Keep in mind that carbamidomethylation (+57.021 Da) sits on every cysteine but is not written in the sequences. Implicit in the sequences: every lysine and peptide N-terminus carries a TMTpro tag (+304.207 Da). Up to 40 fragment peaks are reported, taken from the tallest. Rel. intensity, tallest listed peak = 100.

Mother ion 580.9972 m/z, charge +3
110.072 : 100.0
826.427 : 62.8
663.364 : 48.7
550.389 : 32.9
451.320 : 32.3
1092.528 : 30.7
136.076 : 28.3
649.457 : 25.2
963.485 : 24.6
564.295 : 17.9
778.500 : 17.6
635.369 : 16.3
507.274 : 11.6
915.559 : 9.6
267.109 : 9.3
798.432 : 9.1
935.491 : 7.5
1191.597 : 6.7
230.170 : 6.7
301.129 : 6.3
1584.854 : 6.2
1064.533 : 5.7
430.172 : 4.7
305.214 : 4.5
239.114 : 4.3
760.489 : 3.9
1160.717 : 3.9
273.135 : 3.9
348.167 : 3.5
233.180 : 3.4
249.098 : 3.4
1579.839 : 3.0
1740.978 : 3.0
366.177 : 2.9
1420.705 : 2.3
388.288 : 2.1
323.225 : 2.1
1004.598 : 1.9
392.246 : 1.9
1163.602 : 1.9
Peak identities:
  110.072 immonium H
  136.076 immonium Y
  239.114 int HE-CO
  249.098 int HE-H2O
  267.109 int HE
  273.135 int YH-CO
  301.129 int YH
  305.214 cleaved tag
  348.167 int HEV-H2O
  366.177 int HEV
  392.246 b1
  430.172 int YHE
  451.320 y1
  507.274 b2
  550.389 y2
  564.295 b3
  635.369 a4
  649.457 y3
  663.364 b4
  760.489 y4-H2O
  778.500 y4
  798.432 a5
  826.427 b5
  915.559 y5
  935.491 a6
  963.485 b6
  1064.533 a7
  1092.528 b7
  1163.602 a8
  1191.597 b8
  1740.978 precursor
Putative peptide: SDGVYHEVVK, 99%
PTMs: only the fixed ones
Precursor mass error: -0.3 ppm
Bonds covered: 9 of 9
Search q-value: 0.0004
Protein: [histone H3]-lysine(4) N-trimethyltransferase (SMYD1, A0A9F2WFV7)
Order not fixed by the main ion series: none

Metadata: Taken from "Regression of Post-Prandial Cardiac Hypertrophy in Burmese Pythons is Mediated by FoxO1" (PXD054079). Taxon: Python bivittatus. Recorded for this sample: material: heart ventricle tissue; mixed: pooled feeding timepoints (TMT multiplex). Proteins were subjected to digestion with trypsin. The instrument in this experiment was Q Exactive HF-X. Processing: isotope clusters collapsed and converted to charge 1; other peaks left as measured.